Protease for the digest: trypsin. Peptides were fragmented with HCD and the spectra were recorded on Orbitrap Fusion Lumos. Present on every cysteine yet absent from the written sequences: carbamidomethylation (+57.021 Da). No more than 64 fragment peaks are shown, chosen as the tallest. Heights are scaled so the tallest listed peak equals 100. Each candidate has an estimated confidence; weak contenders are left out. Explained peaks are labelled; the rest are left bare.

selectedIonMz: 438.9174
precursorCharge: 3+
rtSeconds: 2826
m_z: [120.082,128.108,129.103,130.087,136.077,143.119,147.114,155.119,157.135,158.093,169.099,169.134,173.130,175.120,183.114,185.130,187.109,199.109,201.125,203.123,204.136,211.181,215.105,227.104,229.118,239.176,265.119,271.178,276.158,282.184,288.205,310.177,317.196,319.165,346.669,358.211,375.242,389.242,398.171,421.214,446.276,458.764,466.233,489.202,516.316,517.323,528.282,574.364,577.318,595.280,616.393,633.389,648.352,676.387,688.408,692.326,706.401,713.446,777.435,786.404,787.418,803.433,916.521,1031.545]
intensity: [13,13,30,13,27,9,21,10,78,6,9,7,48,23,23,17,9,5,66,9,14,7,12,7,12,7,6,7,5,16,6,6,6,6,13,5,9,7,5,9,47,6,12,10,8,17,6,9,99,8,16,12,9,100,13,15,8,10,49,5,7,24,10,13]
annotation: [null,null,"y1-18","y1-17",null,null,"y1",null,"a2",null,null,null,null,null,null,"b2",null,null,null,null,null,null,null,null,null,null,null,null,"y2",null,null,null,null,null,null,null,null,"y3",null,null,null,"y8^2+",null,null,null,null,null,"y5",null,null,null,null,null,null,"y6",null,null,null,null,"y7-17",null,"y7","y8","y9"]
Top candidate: AIVDLDNGKIEK, probability 99%
Elemental formula: C57H99N15O20